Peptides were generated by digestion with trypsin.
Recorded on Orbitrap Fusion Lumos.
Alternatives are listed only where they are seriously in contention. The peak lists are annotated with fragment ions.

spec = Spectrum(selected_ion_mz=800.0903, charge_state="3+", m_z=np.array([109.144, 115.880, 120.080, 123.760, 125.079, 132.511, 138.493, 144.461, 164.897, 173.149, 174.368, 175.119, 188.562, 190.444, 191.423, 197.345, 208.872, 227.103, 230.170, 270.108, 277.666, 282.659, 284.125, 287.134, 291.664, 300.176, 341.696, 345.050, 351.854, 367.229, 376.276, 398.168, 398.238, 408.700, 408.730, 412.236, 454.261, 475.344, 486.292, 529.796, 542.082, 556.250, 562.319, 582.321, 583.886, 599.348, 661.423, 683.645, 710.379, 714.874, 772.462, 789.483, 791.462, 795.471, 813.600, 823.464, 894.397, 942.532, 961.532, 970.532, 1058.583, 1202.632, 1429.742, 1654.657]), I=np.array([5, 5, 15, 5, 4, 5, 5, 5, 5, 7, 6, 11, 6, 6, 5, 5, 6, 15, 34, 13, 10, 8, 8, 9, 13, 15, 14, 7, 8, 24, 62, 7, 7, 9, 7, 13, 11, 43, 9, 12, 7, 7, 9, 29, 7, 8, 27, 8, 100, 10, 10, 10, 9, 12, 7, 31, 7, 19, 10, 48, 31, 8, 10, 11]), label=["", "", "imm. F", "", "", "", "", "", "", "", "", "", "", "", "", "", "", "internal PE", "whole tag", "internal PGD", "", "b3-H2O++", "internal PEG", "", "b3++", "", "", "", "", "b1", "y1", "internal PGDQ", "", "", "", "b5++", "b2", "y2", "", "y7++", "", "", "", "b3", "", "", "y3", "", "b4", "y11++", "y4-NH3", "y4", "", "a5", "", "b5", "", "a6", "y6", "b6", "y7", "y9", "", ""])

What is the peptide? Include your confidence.
[+229.1629]-HSQQLFPEGSPGDQWVK[+229.1629]
Reliability: 0.99
Other contenders: none

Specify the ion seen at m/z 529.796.
m/z 529.796 is due to y7++, that is, the last 7 residues (PGDQWVK), charge 2+.

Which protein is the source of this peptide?
m7GpppN-mRNA hydrolase (DCP2, A0A8C0SFH1), residues 275 to 291.

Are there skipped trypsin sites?
Zero.